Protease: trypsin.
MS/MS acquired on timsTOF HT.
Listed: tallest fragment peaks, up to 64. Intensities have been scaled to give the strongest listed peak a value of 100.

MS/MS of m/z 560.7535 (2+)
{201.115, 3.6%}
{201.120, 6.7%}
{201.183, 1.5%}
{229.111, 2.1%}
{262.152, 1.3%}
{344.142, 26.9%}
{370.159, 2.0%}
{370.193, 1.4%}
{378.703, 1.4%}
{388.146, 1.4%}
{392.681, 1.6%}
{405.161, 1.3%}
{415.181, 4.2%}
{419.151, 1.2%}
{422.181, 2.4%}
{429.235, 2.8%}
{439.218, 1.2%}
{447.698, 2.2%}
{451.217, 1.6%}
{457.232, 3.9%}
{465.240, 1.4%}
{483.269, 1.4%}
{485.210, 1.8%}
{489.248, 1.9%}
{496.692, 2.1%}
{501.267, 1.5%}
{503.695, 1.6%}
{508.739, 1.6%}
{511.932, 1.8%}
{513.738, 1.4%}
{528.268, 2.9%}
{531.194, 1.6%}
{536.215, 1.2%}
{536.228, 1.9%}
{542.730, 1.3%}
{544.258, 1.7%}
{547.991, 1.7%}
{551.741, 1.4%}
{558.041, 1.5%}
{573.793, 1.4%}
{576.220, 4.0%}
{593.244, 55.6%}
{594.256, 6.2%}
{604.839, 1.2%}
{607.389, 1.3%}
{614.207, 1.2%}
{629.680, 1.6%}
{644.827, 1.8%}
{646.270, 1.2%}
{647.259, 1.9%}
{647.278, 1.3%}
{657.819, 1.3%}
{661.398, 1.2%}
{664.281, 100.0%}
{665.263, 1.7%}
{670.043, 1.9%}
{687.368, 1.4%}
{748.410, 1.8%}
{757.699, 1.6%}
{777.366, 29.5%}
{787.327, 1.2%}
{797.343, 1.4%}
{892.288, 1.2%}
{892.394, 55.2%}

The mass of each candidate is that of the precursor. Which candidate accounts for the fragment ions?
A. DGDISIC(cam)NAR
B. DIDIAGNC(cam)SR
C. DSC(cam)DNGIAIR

B fits best.

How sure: almost certain, 99%
Explained peaks:
- 262.152: y(2)
- 422.181: y(3)
- 536.228: y(4)
- 593.244: y(5)
- 664.281: y(6)
- 777.366: y(7)
- 892.394: y(8)
- 344.142: b(3)
- 457.232: b(4)
- 528.268: b(5)
- 405.161: y(3)-17
- 576.220: y(5)-17
- 646.270: y(6)-18
- 647.259: y(6)-17
- 439.218: b(4)-18
- 201.120: a(2)
- 429.235: a(4)
- 551.741: parent-18^2